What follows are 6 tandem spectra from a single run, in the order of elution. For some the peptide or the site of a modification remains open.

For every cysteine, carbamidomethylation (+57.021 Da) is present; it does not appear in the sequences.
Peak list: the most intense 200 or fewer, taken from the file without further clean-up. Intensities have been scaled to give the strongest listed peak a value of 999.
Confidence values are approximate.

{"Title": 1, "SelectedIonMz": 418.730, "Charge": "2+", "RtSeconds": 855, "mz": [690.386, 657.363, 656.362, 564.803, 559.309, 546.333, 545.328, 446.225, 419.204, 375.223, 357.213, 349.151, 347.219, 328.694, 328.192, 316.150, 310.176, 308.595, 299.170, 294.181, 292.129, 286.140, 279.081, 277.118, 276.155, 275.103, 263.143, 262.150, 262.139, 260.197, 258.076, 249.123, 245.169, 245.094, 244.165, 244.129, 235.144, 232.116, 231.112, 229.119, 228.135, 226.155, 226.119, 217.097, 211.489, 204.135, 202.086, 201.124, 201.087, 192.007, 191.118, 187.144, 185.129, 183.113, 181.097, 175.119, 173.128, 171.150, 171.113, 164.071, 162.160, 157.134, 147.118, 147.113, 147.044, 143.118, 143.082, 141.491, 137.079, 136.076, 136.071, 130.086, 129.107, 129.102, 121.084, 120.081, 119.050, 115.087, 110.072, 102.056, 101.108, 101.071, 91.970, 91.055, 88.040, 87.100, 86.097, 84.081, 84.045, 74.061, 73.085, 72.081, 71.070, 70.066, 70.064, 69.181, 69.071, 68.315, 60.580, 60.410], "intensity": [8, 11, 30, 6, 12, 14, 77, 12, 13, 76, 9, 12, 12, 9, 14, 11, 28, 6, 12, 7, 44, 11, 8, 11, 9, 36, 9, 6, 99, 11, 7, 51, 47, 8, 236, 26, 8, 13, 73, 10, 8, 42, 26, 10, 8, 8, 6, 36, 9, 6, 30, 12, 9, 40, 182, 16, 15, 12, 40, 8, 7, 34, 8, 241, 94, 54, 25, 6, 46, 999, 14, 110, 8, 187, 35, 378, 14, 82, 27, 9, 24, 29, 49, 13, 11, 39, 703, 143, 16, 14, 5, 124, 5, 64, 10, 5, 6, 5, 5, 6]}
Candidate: none found

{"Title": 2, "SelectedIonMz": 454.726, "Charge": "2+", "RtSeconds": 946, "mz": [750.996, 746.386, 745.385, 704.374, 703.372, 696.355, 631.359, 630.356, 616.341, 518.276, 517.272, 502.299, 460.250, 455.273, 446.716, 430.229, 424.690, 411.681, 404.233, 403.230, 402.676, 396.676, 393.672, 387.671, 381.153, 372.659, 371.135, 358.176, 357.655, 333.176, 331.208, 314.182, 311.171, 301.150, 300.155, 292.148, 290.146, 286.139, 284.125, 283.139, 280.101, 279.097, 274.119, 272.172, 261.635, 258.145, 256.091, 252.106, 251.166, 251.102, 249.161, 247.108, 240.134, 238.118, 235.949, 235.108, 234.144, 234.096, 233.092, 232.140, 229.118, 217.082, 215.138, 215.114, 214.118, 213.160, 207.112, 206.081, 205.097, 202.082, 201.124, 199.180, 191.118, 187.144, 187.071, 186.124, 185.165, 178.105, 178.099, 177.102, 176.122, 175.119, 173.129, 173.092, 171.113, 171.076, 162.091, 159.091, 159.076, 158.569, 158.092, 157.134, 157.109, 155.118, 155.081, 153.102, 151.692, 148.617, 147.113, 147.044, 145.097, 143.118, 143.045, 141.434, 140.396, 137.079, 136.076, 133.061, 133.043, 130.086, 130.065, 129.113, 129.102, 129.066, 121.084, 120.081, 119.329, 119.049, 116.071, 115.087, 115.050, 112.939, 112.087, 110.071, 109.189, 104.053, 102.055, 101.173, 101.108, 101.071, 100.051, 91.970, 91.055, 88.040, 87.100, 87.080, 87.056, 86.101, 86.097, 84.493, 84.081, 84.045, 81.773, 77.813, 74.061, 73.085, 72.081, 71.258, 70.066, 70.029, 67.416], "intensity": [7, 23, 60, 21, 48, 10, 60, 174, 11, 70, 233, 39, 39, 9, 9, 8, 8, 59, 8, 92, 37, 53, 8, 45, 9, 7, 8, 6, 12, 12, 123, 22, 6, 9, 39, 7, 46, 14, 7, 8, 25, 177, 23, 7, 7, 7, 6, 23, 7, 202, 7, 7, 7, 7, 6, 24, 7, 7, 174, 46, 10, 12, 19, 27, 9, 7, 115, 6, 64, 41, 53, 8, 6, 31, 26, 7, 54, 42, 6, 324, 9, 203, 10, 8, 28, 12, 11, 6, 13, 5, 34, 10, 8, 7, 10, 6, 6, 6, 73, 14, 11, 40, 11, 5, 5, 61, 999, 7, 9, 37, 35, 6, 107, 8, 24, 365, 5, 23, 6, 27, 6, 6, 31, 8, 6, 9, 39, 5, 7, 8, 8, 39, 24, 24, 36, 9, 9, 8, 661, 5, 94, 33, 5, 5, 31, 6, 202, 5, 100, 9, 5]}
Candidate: YDLGEVGR (0.90)
Fragment ions:
m/z 72.08: imm(V)
m/z 73.09: imm(V) M+1
m/z 84.05: imm(E-H2O)
m/z 86.10: imm(L/I)
m/z 88.04: imm(D)
m/z 102.06: imm(E)
m/z 112.09: imm(R-NH3)
m/z 129.11: imm(R)
m/z 136.08: imm(Y)
m/z 137.08: imm(Y) M+1
m/z 143.12: int(LG-CO)
m/z 157.11: y1-H2O+
m/z 158.09: y1-NH3+
m/z 159.08: int(GE-CO)
m/z 171.11: int(LG)
m/z 175.12: y1+
m/z 176.12: y1+ M+1
m/z 187.07: int(GE)
m/z 201.12: int(DL-CO)
m/z 215.11: y2-NH3+
m/z 229.12: int(DL)
m/z 232.14: y2+
m/z 251.10: a2+
m/z 252.11: a2+ M+1
m/z 279.10: b2+
m/z 280.10: b2+ M+1
m/z 286.14: int(DLG)
m/z 300.16: int(LGE)
m/z 314.18: y3-NH3+
m/z 331.21: y3+
m/z 460.25: y4+
m/z 517.27: y5+
m/z 518.28: y5+ M+1
m/z 630.36: y6+
m/z 631.36: y6+ M+1
m/z 745.39: y7+
m/z 746.39: y7+ M+1

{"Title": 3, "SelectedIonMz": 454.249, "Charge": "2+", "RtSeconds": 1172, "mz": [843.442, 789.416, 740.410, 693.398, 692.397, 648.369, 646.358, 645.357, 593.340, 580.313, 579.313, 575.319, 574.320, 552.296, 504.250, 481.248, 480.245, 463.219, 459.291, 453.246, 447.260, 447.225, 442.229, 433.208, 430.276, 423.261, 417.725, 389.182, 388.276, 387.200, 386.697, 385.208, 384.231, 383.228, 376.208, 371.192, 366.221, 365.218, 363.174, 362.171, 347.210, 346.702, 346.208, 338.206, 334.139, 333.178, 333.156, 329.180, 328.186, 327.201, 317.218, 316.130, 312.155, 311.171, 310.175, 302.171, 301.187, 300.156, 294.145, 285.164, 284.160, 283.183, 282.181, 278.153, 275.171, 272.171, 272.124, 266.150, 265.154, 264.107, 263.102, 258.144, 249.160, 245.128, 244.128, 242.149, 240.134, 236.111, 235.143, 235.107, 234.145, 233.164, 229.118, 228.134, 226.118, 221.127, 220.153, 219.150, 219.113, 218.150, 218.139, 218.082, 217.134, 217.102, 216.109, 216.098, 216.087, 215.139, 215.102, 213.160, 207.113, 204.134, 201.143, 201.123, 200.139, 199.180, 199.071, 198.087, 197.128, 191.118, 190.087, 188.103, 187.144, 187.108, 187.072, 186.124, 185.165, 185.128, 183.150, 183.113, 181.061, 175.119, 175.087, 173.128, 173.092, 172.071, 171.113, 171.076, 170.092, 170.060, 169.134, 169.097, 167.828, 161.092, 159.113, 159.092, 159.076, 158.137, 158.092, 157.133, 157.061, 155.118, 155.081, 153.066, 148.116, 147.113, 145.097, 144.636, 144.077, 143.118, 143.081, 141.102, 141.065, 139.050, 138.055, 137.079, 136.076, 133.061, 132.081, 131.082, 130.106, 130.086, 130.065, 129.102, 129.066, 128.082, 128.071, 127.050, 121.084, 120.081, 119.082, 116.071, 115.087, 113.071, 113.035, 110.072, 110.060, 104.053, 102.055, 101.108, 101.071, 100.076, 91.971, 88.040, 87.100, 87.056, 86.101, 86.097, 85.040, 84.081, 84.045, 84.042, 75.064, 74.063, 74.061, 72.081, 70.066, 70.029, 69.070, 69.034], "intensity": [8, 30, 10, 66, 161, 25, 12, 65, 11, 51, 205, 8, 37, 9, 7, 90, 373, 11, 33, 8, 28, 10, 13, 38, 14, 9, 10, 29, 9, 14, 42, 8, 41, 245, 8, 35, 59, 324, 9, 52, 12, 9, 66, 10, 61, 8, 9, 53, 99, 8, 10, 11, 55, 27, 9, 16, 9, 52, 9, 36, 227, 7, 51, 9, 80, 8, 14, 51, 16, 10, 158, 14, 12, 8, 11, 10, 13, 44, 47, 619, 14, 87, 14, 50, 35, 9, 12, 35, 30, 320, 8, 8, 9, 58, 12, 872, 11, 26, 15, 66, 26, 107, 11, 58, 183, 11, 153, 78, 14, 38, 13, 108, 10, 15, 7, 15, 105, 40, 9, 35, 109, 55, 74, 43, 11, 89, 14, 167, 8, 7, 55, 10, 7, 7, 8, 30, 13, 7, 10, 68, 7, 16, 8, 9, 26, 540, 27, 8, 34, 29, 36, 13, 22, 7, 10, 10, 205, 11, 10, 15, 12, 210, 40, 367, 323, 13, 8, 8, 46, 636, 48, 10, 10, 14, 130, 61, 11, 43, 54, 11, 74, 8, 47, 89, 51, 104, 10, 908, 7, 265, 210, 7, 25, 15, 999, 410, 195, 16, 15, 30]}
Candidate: TNLVDFAK (0.95)
Fragment ions:
m/z 72.08: imm(V)
m/z 74.06: a1+
m/z 75.06: a1+ M+1
m/z 84.08: imm(K-NH3)
m/z 86.10: imm(L/I)
m/z 87.06: imm(N)
m/z 87.10: imm(L/I) M+1
m/z 88.04: imm(D)
m/z 101.11: imm(K)
m/z 120.08: imm(F)
m/z 121.08: imm(F) M+1
m/z 129.10: y1-H2O+
m/z 130.09: y1-NH3+
m/z 130.11: y1-H2O+ M+1
m/z 147.11: y1+
m/z 148.12: y1+ M+1
m/z 185.17: int(LV-CO)
m/z 187.11: int(VD-CO)
m/z 188.10: a2+
m/z 191.12: int(FA-CO)
m/z 198.09: b2-H2O+
m/z 199.07: b2-NH3+
m/z 200.14: y2-H2O+
m/z 201.12: y2-NH3+
m/z 201.14: y2-H2O+ M+1
m/z 213.16: int(LV)
m/z 215.10: int(VD)
m/z 216.10: b2+
m/z 217.10: b2+ M+1
m/z 218.15: y2+
m/z 219.11: int(FA)
m/z 228.13: int(NL)
m/z 235.11: int(DF-CO)
m/z 236.11: int(DF-CO) M+1
m/z 263.10: int(DF)
m/z 264.11: int(DF) M+1
m/z 301.19: a3+
m/z 311.17: b3-H2O+
m/z 312.16: b3-NH3+
m/z 327.20: int(NLV)
m/z 328.19: int(LVD)
m/z 329.18: b3+
m/z 334.14: int(DFA)
m/z 346.70: y6++
m/z 347.21: y3-H2O+
m/z 362.17: int(VDF)
m/z 363.17: int(VDF) M+1
m/z 365.22: y3+
m/z 366.22: y3+ M+1
m/z 433.21: int(VDFA)
m/z 442.23: int(NLVD)
m/z 463.22: y4-NH3+
m/z 480.25: y4+
m/z 481.25: y4+ M+1
m/z 579.31: y5+
m/z 580.31: y5+ M+1
m/z 692.40: y6+
m/z 693.40: y6+ M+1
m/z 789.42: y7-NH3+

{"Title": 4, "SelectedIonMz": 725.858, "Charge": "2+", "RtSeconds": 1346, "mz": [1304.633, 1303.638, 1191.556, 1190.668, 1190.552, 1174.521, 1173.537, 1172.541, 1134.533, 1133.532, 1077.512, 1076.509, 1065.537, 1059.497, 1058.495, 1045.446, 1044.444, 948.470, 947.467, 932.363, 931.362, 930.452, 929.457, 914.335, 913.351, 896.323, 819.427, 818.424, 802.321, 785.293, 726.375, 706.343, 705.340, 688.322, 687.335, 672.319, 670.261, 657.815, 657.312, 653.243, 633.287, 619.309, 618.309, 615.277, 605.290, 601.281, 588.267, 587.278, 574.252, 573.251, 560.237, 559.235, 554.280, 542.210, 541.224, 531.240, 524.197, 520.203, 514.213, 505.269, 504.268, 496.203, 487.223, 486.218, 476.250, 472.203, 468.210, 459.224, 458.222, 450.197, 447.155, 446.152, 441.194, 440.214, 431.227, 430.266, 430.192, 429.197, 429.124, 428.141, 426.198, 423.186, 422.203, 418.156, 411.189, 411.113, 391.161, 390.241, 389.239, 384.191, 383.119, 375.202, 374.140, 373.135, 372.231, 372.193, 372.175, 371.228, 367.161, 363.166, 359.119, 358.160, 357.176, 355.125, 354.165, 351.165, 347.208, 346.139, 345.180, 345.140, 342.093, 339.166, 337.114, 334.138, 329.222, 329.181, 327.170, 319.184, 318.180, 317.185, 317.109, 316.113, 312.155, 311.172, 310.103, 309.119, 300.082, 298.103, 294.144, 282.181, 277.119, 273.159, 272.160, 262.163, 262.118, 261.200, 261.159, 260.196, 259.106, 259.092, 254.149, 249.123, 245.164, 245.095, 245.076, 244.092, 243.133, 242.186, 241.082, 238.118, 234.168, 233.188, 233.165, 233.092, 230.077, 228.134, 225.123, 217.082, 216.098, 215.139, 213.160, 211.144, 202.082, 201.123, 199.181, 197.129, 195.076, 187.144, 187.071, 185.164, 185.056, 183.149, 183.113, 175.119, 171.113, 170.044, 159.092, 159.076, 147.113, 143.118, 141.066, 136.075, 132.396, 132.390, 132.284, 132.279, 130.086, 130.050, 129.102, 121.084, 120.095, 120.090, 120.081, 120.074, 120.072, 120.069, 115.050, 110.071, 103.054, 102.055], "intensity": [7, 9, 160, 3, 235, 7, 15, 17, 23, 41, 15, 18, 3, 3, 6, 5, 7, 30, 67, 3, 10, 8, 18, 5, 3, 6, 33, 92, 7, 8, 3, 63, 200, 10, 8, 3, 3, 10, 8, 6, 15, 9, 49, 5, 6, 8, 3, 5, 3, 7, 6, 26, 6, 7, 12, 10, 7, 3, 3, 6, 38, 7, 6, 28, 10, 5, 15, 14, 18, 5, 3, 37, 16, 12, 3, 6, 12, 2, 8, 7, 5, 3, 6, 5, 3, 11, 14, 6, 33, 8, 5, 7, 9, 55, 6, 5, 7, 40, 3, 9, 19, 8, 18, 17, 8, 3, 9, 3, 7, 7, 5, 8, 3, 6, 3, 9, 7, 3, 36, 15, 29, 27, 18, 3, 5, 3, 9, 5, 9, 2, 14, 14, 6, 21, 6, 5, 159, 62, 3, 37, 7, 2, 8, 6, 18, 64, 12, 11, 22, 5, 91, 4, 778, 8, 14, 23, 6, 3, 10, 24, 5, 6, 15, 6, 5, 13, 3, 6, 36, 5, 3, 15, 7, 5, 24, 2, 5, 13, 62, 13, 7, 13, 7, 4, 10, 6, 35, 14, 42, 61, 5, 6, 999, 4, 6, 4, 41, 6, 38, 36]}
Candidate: unassigned

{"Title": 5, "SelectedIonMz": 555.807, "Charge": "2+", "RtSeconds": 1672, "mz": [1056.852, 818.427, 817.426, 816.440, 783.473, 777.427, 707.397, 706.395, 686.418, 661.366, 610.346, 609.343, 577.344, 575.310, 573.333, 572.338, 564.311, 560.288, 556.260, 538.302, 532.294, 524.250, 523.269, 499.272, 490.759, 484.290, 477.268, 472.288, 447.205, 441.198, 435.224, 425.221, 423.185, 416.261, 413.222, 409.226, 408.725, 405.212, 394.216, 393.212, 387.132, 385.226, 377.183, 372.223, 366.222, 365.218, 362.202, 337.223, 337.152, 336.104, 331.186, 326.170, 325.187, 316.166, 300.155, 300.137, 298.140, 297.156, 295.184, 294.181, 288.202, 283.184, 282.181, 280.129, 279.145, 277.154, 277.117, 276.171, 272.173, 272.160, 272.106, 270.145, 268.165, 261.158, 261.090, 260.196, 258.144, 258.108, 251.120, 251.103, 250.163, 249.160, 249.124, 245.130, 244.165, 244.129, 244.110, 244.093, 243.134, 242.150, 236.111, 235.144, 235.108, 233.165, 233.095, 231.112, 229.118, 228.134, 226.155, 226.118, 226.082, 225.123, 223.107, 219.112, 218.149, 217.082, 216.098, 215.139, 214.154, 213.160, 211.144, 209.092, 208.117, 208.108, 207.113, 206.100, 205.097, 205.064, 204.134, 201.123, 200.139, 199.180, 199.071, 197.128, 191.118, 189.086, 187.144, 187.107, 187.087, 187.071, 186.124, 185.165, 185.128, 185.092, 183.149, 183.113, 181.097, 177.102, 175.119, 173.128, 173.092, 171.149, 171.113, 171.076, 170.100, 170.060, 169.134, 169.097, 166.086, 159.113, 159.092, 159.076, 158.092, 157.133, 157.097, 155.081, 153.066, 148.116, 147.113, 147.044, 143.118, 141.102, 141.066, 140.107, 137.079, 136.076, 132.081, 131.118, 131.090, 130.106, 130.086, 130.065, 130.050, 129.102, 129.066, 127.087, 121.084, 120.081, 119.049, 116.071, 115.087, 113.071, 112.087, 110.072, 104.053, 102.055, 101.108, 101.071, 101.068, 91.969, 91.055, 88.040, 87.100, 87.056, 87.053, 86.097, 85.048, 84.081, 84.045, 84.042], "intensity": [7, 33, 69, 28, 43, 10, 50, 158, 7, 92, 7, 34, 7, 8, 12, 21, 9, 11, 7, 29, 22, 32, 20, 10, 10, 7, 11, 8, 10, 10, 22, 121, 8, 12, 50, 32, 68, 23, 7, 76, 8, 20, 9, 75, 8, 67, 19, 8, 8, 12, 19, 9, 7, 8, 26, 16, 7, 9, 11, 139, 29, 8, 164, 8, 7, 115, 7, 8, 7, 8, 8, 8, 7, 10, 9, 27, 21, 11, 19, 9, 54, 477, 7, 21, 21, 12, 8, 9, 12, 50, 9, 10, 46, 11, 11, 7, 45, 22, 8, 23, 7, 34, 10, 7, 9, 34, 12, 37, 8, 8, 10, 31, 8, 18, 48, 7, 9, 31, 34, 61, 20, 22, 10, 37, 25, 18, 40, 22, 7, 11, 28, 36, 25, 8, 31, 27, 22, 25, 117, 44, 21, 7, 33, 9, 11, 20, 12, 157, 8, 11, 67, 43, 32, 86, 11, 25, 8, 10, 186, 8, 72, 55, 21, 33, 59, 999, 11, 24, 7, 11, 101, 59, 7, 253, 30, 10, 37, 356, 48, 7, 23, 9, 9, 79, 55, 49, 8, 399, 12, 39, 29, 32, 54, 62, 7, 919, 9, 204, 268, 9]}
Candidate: YLQPAIMFK (0.90)
Fragment ions:
m/z 84.05: imm(Q-NH3)
m/z 84.08: imm(K-NH3)
m/z 85.05: imm(Q-NH3) M+1
m/z 86.10: imm(L/I)
m/z 87.10: imm(L/I) M+1
m/z 101.07: imm(Q)
m/z 101.11: imm(K)
m/z 104.05: imm(M)
m/z 120.08: imm(F)
m/z 121.08: imm(F) M+1
m/z 129.10: y1-H2O+
m/z 130.09: y1-NH3+
m/z 131.09: y1-NH3+ M+1
m/z 136.08: imm(Y)
m/z 137.08: imm(Y) M+1
m/z 141.10: int(PA-CO)
m/z 147.11: y1+
m/z 148.12: y1+ M+1
m/z 157.13: int(AI-CO)
m/z 169.10: int(PA)
m/z 170.10: int(PA) M+1
m/z 185.13: int(AI)
m/z 214.15: int(LQ-CO)
m/z 226.12: int(QP)
m/z 242.15: int(LQ)
m/z 245.13: int(IM)
m/z 249.16: a2+
m/z 250.16: a2+ M+1
m/z 276.17: y2-H2O+
m/z 277.15: b2+
m/z 282.18: int(PAI)
m/z 283.18: int(PAI) M+1
m/z 294.18: y2+
m/z 295.18: y2+ M+1
m/z 297.16: int(QPA)
m/z 316.17: int(AIM)
m/z 405.21: b3+
m/z 413.22: int(PAIM)
m/z 425.22: y3+
m/z 538.30: y4+
m/z 560.29: int(PAIMF)
m/z 609.34: y5+
m/z 610.35: y5+ M+1
m/z 706.40: y6+
m/z 707.40: y6+ M+1
m/z 817.43: b7+
m/z 818.43: b7+ M+1

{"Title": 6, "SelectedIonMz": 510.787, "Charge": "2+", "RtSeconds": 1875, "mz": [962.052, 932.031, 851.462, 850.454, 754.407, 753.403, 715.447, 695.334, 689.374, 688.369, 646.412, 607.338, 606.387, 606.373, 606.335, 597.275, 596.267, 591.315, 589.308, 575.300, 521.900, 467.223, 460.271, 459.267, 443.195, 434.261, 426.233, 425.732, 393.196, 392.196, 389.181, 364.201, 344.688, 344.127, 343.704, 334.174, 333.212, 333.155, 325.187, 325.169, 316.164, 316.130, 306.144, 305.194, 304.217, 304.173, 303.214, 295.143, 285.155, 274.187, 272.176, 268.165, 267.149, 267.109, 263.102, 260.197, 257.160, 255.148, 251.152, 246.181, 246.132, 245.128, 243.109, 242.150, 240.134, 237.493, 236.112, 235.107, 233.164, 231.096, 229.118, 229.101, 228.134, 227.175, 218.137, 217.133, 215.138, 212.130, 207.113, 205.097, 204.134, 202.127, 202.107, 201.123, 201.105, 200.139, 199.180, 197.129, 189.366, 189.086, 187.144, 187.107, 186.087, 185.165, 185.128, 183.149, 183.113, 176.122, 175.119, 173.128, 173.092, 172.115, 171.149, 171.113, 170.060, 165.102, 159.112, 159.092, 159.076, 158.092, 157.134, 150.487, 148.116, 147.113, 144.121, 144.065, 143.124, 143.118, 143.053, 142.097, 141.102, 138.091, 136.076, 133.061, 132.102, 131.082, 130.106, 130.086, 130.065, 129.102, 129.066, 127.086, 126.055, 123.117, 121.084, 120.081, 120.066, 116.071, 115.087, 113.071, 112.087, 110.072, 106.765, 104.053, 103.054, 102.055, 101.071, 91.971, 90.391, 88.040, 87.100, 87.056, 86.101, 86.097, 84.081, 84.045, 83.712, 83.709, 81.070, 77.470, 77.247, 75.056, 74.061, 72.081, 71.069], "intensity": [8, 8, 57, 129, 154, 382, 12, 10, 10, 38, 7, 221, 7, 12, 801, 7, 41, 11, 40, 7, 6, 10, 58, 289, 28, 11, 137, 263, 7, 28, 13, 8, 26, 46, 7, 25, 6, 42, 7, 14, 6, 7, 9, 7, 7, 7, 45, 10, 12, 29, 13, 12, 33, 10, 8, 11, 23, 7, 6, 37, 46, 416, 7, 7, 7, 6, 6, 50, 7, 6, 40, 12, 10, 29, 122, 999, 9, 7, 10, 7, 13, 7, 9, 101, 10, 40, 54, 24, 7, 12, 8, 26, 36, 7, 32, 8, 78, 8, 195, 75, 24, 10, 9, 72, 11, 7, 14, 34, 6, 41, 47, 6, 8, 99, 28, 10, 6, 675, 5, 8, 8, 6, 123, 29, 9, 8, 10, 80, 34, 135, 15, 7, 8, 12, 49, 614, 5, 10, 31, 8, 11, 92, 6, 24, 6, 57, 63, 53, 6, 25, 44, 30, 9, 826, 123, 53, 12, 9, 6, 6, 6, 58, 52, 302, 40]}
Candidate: GIPFFGQVR (0.85)
Fragment ions:
m/z 72.08: imm(V)
m/z 84.05: imm(Q-NH3)
m/z 86.10: imm(L/I)
m/z 87.10: imm(L/I) M+1
m/z 101.07: imm(Q)
m/z 112.09: imm(R-NH3)
m/z 120.08: imm(F)
m/z 121.08: imm(F) M+1
m/z 143.12: a2+
m/z 144.12: a2+ M+1
m/z 158.09: y1-NH3+
m/z 171.11: b2+
m/z 172.12: b2+ M+1
m/z 175.12: y1+
m/z 176.12: y1+ M+1
m/z 186.09: int(GQ)
m/z 200.14: int(QV-CO)
m/z 205.10: int(FG)
m/z 217.13: int(PF-CO)
m/z 218.14: int(PF-CO) M+1
m/z 228.13: int(QV)
m/z 245.13: int(PF)
m/z 246.13: int(PF) M+1
m/z 257.16: y2-NH3+
m/z 267.15: int(FF-CO)
m/z 268.17: b3+
m/z 274.19: y2+
m/z 285.16: int(GQV)
m/z 295.14: int(FF)
m/z 333.16: int(FGQ)
m/z 392.20: int(PFF)
m/z 393.20: int(PFF) M+1
m/z 425.73: y7++
m/z 426.23: y7++ M+1
m/z 459.27: y4+
m/z 460.27: y4+ M+1
m/z 589.31: y5-NH3+
m/z 606.34: y5+
m/z 607.34: y5+ M+1
m/z 753.40: y6+
m/z 754.41: y6+ M+1
m/z 850.45: y7+
m/z 851.46: y7+ M+1

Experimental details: The protease used was trypsin. Acquisition: HCD on Q Exactive.